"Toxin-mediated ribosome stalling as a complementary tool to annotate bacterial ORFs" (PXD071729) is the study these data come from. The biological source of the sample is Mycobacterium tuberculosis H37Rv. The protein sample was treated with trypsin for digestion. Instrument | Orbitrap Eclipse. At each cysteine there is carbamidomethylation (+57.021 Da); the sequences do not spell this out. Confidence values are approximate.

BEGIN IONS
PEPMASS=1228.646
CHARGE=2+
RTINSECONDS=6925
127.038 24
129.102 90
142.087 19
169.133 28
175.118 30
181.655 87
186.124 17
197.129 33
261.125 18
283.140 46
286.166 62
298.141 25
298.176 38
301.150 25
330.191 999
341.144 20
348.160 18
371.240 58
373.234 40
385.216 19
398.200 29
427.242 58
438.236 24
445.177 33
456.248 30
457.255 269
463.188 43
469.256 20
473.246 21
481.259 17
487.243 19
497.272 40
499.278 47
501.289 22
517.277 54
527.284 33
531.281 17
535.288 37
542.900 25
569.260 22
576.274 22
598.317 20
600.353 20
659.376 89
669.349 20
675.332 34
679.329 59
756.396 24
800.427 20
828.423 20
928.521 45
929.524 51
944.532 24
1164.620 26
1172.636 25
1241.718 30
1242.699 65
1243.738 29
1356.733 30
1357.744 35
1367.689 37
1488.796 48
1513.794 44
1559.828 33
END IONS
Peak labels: 175.118 is y1+ +R, 371.240 is y3+ +PV, 928.521 is y8+, 1241.718 is y11+ +TLV, 1356.733 is y12+ +D, 301.150 is b3+ +DGK, 398.200 is b4+ +P, 497.272 is b5+ +V, 598.317 is b6+ +T, 283.140 is b3-H2O+, 929.524 is y8+ isotope, 1357.744 is y12+ isotope
Possible sequences:
1) DGKPVTSAAAAMDTLVSQLTQPVR - probable
Monoisotopic mass: 2455.2741 Da; Bond coverage: 9 of 23; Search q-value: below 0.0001; Source protein: Malonyl CoA-acyl carrier protein transacylase (fabD, P9WNG5); Residues: 226-249; Organism: Mycobacterium tuberculosis; Precursor neutral mass: 2455.277 Da; Order not fixed by the main ion series: D1-K3, S7-M12, T14-V16, S17-Q21, P22-V23